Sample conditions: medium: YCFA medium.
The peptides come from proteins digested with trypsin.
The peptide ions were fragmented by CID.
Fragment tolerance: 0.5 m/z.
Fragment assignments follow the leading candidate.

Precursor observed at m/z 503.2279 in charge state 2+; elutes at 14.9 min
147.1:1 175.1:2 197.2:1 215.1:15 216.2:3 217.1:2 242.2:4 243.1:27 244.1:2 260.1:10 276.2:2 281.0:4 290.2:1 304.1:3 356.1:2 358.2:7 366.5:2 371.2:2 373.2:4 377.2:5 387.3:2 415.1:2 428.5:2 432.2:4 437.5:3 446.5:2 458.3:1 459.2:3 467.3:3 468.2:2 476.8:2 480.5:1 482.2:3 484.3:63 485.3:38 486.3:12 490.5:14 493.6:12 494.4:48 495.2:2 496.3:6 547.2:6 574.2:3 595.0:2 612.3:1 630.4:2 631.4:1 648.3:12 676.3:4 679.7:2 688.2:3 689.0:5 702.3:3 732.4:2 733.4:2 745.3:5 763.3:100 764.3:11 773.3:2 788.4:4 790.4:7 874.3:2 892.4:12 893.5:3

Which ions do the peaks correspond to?
763.3 -> y6+ | 494.4 -> parent-H2O++ | 243.1 -> b2+ | 215.1 -> a2+ | 892.4 -> y7+ | 648.3 -> y5+ | 764.3 -> y6+ isotope | 358.2 -> b3+ | 547.2 -> y4+ | 745.3 -> y6-H2O+ | 432.2 -> y3+ | 574.2 -> b5+ | 304.1 -> y2+ | 702.3 -> b6+ | 459.2 -> b4+ | 893.5 -> y7+ isotope | 415.1 -> y3-NH3+ | 874.3 -> y7-H2O+ | 175.1 -> y1+

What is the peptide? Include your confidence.
IEDTDQER (firm, 99%)

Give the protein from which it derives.
Glutamate--tRNA ligase (gltX, A0A1M5WLZ5, Butyrivibrio fibrisolvens), residues 43 to 50; number of other genes with the same peptide: 2.

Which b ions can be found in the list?
b2, b3, b4, b5 and b6.